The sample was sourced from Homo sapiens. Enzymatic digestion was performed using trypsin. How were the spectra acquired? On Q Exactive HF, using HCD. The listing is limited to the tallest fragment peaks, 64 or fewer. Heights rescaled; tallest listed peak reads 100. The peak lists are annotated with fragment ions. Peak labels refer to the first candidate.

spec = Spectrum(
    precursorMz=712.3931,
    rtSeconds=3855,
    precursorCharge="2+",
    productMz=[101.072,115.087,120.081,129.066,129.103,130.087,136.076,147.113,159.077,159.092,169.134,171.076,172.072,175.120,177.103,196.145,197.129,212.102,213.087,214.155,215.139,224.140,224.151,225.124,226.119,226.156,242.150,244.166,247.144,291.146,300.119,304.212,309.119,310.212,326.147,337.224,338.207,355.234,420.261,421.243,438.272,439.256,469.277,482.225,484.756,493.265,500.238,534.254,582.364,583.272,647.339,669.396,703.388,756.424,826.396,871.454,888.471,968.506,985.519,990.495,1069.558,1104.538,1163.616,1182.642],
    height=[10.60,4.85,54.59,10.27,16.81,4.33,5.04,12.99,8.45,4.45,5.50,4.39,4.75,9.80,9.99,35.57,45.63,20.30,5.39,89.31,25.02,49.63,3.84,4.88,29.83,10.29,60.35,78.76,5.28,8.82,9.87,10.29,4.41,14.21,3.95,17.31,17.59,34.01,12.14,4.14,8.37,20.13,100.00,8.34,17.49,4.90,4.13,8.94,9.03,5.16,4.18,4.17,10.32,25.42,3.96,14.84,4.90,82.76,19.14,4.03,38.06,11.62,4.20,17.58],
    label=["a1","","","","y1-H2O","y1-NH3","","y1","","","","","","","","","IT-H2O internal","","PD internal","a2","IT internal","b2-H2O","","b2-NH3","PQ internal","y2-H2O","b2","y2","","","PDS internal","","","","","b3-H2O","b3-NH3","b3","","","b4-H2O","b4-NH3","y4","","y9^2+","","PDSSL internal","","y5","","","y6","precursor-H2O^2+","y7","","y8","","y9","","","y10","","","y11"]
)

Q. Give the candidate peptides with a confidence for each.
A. QLITPDSSLPQPK [very high]

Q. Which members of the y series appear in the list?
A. y1, y2, y4, y5, y6, y7, y8, y9, y10 and y11.

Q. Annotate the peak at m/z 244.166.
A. The peak at m/z 244.166 is assigned to y2, which represents the last 2 residues (PK), charge 1+.

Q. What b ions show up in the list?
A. b2 and b3.

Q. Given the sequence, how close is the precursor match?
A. The m/z calculates to 712.3932, so the error is -0.1 ppm.